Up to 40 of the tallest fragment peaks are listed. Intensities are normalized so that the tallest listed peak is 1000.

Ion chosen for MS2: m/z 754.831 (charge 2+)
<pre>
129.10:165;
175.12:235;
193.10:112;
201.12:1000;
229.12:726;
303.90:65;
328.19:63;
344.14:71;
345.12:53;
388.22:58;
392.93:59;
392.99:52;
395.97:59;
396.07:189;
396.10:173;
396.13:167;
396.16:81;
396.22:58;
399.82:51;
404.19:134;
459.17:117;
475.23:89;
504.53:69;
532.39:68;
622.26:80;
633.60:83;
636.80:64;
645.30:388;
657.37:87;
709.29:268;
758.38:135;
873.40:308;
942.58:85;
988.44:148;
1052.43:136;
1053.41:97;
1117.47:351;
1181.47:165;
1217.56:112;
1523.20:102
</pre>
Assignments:
y1	175.12
y4	404.19
y5	475.23
y6	622.26
y7	709.29
y10	1052.43
y11	1181.47
b2	229.12
b3	328.19
y7-CH4SO	645.30
y8-CH4SO	758.38
y9-CH4SO	873.40
y10-CH4SO	988.44
y11-CH4SO	1117.47
a2	201.12
internal VED	344.14
internal VEDD	459.17
Possible sequences: {"DIVEDDISM(+15.99)AGGDR": "99%"}
Modifications: oxidation on M9; Formula: C59H97N17O27S; Calculated monoisotopic mass: 1507.6461 Da; Matched intensity: 68%; Cleavages seen: 8 of 13; Residues whose order the peaks leave open: D1-I2, D5-I7, G11-D13

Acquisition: The sample was taken from Schistosoma mansoni. Proteins were subjected to digestion with trypsin. The instrument used was Q Exactive HF.